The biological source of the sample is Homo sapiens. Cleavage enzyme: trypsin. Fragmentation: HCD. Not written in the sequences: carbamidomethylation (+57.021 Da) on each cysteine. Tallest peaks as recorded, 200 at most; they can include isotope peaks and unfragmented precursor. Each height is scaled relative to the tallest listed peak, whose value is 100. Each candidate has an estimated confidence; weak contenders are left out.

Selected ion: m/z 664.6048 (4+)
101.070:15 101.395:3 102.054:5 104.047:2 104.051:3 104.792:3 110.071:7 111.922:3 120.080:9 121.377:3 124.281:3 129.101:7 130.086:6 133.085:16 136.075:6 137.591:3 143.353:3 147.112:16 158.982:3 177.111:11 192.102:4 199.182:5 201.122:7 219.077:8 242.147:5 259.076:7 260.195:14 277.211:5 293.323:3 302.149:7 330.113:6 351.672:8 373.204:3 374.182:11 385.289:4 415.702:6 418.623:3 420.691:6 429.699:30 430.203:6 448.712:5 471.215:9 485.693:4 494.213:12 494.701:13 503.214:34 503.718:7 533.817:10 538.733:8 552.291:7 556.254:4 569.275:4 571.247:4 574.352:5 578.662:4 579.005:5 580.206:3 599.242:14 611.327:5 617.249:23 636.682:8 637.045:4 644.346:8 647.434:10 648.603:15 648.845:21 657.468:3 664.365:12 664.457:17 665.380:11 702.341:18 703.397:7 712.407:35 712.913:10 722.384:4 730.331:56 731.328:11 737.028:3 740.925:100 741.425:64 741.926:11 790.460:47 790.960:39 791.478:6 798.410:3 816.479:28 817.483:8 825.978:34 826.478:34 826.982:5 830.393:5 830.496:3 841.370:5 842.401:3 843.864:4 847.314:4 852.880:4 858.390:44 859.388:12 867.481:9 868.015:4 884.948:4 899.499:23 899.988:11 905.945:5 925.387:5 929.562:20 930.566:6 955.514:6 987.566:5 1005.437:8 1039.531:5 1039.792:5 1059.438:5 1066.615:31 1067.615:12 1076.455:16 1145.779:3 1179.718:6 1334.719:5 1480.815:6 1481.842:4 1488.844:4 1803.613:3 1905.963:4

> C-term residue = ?
Lysine, i.e. K.

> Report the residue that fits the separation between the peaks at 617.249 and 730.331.
That is a gap of 113.082, so it matches leucine or isoleucine (L/I) (residue mass 113.084).

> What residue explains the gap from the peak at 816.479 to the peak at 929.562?
The separation is 113.083, consistent with leucine or isoleucine (L/I) at residue mass 113.084.

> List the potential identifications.
EDRESLQM[Oxidation]AVGPFLHILESNLLK (prob. 90%)

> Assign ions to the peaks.
y1 147.112; y2 260.195; y5 574.352; y6 703.397; y7 816.479; y8 929.562; y9 1066.615; y9++ 533.817; y10 1179.718; y12++ 712.407; y13++ 740.925; y14++ 790.460; y15++ 825.978; y16++ 899.499; b5 617.249; b6 730.331; b7 858.390; b7++ 429.699; b8 1005.437; b8++ 503.214; b9 1076.455; b9++ 538.733; y1-H2O 129.101; y1-NH3 130.086; b5-H2O 599.242; b7-NH3 841.370; b7-H2O++ 420.691; b8-H2O++ 494.213; b8-NH3++ 494.701; b9-NH3 1059.438; a1 102.054; a6 702.341; a7 830.393; int. SL 201.122; int. M[Oxidation]A 219.077; int. LQ 242.147; int. GPF 302.149; imm(Q) 101.070; imm(M) 104.051; imm(H) 110.071; imm(F) 120.080; b7++ iso1 430.203; b8++ iso1 503.718; y12++ iso1 712.913; b6 iso1 731.328; y13++ iso1 741.425; y13++ iso2 741.926; y14++ iso1 790.960; y7 iso1 817.483; y15++ iso1 826.478; y15++ iso2 826.982; b7 iso1 859.388; y8 iso1 930.566; y9 iso1 1067.615